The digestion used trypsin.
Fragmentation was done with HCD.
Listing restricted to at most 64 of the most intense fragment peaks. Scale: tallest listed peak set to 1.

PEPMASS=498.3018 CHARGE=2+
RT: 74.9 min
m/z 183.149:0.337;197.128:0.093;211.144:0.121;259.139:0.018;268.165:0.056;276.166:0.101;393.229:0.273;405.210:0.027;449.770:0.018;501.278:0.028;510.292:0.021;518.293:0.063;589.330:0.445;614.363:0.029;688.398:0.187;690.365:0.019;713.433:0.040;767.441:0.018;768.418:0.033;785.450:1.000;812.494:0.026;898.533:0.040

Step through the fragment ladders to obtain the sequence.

Since the precursor at m/z 498.3018 has charge 2+, its neutral mass is 994.589 Da.

For the y series, read from the C-terminus and start from water plus a proton (19.018):
y2 276.166: +257.148 = perhaps E + K, or R + T (order unknown)
y3 405.210: +129.044 = tentatively E
y4 518.293: +113.083 = L/I
y5 589.330: +71.037 = A
y6 688.398: +99.068 = V
y7 785.450: +97.052 = P
y8 898.533: +113.083 = L/I
Taking the last y ion from MH+ leaves 97.06 = P

These steps get as far as PLPVAL<gap 129.044><gap 257.148>, leaving the gaps open. L = Leu or Ile.

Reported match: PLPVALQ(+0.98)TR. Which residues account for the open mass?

129.044 = Q(+0.98) (calculated 129.043)
257.148 = TR (calculated 257.149)
Whole peptide: calculated 994.581 Da, measured 994.589.

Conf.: confident, 99%
Identified fragments:
183.149 a2
197.128 internal-PV
211.144 b2
259.139 y2-NH3
268.165 internal-PVA
276.166 y2
393.229 y7(2+)
405.210 y3
449.770 y8(2+)
510.292 internal-PVALQ(+0.98)
518.293 y4
589.330 y5
688.398 y6
767.441 y7-H2O
768.418 y7-NH3
785.450 y7
898.533 y8